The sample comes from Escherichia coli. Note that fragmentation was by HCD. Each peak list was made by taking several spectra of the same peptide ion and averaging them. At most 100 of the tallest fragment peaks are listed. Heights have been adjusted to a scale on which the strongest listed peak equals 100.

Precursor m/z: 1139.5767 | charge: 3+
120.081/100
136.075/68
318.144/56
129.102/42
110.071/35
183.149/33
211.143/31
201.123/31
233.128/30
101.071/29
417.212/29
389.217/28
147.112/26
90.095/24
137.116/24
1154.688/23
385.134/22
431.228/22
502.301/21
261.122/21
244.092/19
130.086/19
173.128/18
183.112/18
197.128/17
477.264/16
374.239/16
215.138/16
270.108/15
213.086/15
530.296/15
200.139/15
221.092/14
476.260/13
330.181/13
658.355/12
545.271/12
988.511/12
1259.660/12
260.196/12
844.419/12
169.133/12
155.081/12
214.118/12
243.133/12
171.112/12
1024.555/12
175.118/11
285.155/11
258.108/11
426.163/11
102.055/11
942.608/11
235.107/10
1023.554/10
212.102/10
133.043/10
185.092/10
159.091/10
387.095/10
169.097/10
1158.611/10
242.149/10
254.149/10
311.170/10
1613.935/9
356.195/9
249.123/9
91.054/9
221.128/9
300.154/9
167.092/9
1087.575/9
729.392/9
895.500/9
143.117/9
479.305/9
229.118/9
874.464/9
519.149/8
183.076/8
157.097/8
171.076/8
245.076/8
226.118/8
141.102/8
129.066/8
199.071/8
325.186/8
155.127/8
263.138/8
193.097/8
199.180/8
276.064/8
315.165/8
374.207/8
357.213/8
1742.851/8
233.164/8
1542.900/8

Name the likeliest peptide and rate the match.
LPYGVQADEQDC[+57.0215]QDAIAFIQPDRVLTVNIK, 0.99

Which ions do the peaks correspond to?
120.08 -> imm. F; 136.08 -> imm. Y; 318.14 -> int PYG; 129.10 -> y1-H2O; 183.15 -> a2; 211.14 -> b2; 101.07 -> imm. Q; 417.21 -> int PYGV; 389.22 -> int FIQ; 147.11 -> y1; 1154.69 -> y10; 431.23 -> b4; 502.30 -> a5; 130.09 -> y1-NH3; 374.24 -> y3; 530.30 -> b5; 658.36 -> b6; 545.27 -> int PYGVQ; 260.20 -> y2; 844.42 -> b8; 285.16 -> int GVQ; 102.06 -> imm. E; 942.61 -> y8; 133.04 -> imm. C(cam); 1158.61 -> y20++; 1613.94 -> y14; 356.20 -> b3-H2O; 300.15 -> int DAI; 729.39 -> b7; 519.15 -> int DC[+57.0215]QD; 315.17 -> int TVN; 374.21 -> b3; 357.21 -> y3-NH3; 1542.90 -> y13

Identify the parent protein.
NH(3)-dependent NAD(+) synthetase (nadE, P18843), residues 83 to 112.

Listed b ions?
b2, b3, b4, b5, b6, b7 and b8.

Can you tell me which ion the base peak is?
The annotation at m/z 120.081 is imm. F, which stands for the immonium ion of phenylalanine.